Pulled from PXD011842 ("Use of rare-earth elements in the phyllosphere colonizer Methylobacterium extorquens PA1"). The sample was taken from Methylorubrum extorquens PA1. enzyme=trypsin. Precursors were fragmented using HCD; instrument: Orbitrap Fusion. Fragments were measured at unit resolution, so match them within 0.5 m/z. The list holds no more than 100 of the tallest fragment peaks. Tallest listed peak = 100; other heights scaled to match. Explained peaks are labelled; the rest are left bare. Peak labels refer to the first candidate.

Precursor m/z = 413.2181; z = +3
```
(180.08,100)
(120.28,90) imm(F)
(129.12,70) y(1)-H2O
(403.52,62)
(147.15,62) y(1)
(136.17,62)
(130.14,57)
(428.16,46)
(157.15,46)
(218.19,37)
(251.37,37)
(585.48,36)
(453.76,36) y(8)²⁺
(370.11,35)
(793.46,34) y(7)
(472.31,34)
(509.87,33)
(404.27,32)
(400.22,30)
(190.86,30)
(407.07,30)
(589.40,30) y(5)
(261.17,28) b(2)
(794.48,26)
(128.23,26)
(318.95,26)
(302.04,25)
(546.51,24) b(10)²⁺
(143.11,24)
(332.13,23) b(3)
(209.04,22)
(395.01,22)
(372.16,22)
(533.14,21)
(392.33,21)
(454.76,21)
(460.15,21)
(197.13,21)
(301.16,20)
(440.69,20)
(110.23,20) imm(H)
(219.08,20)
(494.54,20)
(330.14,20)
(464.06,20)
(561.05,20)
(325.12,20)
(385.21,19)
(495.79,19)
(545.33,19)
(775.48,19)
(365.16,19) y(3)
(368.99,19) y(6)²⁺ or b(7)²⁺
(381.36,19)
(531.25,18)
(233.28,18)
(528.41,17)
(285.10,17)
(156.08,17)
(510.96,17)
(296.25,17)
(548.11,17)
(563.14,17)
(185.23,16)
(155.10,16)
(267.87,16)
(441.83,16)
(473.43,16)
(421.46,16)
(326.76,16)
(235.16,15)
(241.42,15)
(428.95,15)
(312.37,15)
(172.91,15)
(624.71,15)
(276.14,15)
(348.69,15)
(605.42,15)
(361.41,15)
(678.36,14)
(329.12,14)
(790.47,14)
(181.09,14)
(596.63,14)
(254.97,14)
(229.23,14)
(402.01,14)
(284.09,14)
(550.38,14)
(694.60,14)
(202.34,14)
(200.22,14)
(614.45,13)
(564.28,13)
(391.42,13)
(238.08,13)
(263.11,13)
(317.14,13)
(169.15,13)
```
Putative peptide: IM[+15.9949]ALGFSHAFK, 99%
Modified residues: oxidation on M2
Monoisotopic mass: 1236.6325 Da
Explained intensity: 19%
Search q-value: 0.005
Protein: DNA-directed RNA polymerase subunit beta' (rpoC, A9W8N9)
Residues: 634-644
Residues whose order the peaks leave open: I1-M2, G5-F6, S7-H8, A9-F10